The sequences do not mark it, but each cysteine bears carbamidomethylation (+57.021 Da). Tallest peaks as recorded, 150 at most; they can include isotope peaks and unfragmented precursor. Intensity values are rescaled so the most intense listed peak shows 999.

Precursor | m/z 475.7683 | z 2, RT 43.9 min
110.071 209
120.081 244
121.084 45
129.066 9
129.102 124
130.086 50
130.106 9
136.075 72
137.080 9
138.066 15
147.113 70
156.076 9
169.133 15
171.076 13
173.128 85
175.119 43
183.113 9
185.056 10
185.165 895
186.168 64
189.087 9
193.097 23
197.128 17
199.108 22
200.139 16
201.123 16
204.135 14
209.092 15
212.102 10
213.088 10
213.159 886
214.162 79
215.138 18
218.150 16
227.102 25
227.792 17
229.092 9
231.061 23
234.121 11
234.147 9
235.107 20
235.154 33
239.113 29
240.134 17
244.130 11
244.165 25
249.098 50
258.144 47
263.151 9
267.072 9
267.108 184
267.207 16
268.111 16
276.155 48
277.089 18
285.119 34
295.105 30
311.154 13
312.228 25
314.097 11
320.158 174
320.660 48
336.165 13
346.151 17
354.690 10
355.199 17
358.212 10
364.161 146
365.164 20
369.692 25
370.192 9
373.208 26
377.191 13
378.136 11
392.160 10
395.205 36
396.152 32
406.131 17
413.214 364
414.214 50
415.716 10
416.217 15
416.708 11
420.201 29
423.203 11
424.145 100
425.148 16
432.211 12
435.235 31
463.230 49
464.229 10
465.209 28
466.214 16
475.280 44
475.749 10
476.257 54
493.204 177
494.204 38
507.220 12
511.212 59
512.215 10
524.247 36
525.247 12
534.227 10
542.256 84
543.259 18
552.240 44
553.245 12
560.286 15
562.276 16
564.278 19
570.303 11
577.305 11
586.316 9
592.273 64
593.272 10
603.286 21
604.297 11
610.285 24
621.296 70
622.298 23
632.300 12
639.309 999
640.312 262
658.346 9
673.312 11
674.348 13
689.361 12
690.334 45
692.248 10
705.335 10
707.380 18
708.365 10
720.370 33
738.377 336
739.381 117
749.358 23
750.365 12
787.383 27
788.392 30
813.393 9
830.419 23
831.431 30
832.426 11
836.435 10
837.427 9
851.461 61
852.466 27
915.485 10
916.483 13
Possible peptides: {"VLVPEHEK": "almost certain, 99%"}
Mods: none
Molecular formula: C43H71N11O13
Source protein: Prolyl endopeptidase (Prep, Q9QUR6)
Position in protein: 328-335
Species: Mus musculus
Precursor neutral mass: 949.522 Da
Ion assignments: y1 = 147.113, y2 = 276.155, y3 = 413.214, y4 = 542.256, y5 = 639.309, y5²⁺ = 320.158, y6 = 738.377, y6²⁺ = 369.692, y7 = 851.461, b2 = 213.159, b3 = 312.228, y1-H2O = 129.102, y1-NH3 = 130.086, y2-H2O = 258.144, y3-H2O = 395.205, y4-H2O = 524.247, y5-H2O = 621.296, y5-H2O²⁺ = 311.154, y6-H2O = 720.370, a2 = 185.165, int. VP-CO = 169.133, int. VP = 197.128, int. PE-CO = 199.108, int. PE-H2O = 209.092, int. PE = 227.102, int. EH-CO = 239.113, int. EH-H2O = 249.098, int. EH = 267.108, int. PEH-H2O = 346.151, int. PEH = 364.161, int. EHE = 396.152, int. VPEH = 463.230, int. PEHE = 493.204, H immonium = 110.071, y1-H2O M+1 = 130.106, a2 M+1 = 186.168, b2 M+1 = 214.162, int. EH M+1 = 268.111, y5²⁺ M+1 = 320.660, int. PEH M+1 = 365.164, y6²⁺ M+1 = 370.192, y3 M+1 = 414.214, int. PEHE M+1 = 494.204, y4-H2O M+1 = 525.247, y4 M+1 = 543.259, y5-H2O M+1 = 622.298, y5 M+1 = 640.312, y6 M+1 = 739.381, y7 M+1 = 852.466

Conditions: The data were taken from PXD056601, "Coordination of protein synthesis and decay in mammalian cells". Species: Mus musculus. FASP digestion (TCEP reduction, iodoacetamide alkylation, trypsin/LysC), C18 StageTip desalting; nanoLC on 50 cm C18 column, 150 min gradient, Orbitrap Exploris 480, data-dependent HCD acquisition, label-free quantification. Protease: trypsin. Mass spectrometer: Orbitrap Exploris 480. Fragmentation method: HCD.